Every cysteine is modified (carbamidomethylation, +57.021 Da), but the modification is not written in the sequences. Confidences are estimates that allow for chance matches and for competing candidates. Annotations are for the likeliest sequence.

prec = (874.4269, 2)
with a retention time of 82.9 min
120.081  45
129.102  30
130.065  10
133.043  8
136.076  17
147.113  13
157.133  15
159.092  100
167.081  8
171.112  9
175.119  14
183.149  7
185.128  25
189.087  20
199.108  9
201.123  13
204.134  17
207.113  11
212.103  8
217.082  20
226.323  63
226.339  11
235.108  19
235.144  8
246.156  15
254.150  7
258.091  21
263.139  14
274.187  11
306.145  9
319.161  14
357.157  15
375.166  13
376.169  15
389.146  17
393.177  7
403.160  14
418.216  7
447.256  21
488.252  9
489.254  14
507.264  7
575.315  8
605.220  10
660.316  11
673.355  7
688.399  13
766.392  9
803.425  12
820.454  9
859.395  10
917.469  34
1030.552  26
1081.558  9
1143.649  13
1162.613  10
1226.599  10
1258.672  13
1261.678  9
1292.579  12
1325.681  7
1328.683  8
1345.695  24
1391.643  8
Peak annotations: {"159.092": "immonium W", "917.469": "y8+", "129.102": "y1-H2O+", "1030.552": "y9+", "1345.695": "y12+", "447.256": "y4+", "189.087": "a2+", "217.082": "b2+", "204.134": "y2+", "389.146": "internal WSD", "319.161": "y3+", "403.160": "b3+", "147.113": "y1+", "375.166": "a3+", "1258.672": "y11+", "688.399": "y6+", "803.425": "y7+", "605.220": "b5+", "766.392": "y13++", "575.315": "y5+", "673.355": "y12++", "507.264": "y9-NH3++"}
Rank 1: SEWSDLLNDLQKDGK (confidence 99%)
PTMs: none | Formula: C75H118N20O28 | Cleavages seen: 13 of 14 | Measured neutral mass: 1746.839 Da | Order taken from the database: S1-E2

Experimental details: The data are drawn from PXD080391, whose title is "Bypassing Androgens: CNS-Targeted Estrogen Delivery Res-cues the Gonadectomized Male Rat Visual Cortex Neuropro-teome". The sample comes from Rattus norvegicus. Proteins were digested with trypsin. Instrument of acquisition: Orbitrap Exploris 480.